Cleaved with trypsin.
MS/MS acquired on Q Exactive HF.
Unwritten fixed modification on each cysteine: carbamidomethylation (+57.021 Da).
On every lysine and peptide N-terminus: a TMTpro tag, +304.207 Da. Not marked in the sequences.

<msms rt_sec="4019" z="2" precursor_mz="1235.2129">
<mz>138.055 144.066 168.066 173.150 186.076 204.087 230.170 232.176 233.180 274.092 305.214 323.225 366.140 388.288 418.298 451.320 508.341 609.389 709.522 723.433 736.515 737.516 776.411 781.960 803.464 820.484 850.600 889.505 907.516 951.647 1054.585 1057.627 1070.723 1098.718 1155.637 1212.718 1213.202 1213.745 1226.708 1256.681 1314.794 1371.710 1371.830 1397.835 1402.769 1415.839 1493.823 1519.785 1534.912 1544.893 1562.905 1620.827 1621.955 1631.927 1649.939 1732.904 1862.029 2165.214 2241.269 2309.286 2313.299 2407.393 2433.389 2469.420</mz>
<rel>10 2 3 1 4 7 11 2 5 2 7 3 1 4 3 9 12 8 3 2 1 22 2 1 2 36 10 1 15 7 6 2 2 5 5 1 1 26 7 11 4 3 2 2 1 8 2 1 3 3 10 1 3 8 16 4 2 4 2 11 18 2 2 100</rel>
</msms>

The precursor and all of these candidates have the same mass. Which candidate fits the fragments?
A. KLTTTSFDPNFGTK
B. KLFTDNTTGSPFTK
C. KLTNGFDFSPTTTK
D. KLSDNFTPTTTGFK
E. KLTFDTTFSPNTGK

The peptide is KLTFDTTFSPNTGK (E). Per candidate, the matched b and y ions number 6 for A, 8 for B, 5 for C, 4 for D and 21 for E.

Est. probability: 99%
Peaks accounted for:
2469.420: parent
820.484: y5
1213.745: b5
737.516: b1
1649.939: b9
907.516: y6
508.341: y2
1256.681: y9
1562.905: b8
850.600: b2
451.320: y1
1631.927: b9-H2O
609.389: y3
1415.839: b7
1226.708: parent-NH3++
951.647: b3
305.214: cleaved tag
1054.585: y7
1098.718: b4
1155.637: y8
1314.794: b6
1732.904: y13
1534.912: a8
1544.893: b8-H2O
1371.710: y10
709.522: a1
1621.955: a9
1397.835: b7-H2O
1070.723: a4
803.464: y5-NH3
723.433: y4
781.960: b8++
889.505: y6-H2O